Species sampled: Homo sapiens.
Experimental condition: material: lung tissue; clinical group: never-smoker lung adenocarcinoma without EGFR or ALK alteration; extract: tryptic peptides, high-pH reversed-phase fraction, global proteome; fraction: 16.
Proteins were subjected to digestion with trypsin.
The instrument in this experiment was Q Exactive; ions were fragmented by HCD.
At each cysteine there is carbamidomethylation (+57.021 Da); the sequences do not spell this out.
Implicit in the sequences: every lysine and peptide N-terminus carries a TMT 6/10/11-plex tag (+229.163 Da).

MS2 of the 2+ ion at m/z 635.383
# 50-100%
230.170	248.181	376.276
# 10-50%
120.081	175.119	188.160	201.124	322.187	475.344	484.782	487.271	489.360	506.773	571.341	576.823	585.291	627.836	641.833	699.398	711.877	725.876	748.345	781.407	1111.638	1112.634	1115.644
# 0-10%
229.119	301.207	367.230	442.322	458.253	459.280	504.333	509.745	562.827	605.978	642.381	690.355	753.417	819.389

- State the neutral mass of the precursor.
  1268.751 Da, where the mass equals 2 times (m/z − 1.00728).

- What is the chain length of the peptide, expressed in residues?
  Number of residues: 7.

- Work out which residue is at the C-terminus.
  Lysine, written K.

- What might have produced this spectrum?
  - AGEFFLK (probable, 95%)

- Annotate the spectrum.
  230.170 -> intact tag, 376.276 -> y1, 489.360 -> y2, 781.407 -> b5, 487.271 -> b3, 120.081 -> F immonium, 301.207 -> b1, 753.417 -> a5, 459.280 -> a3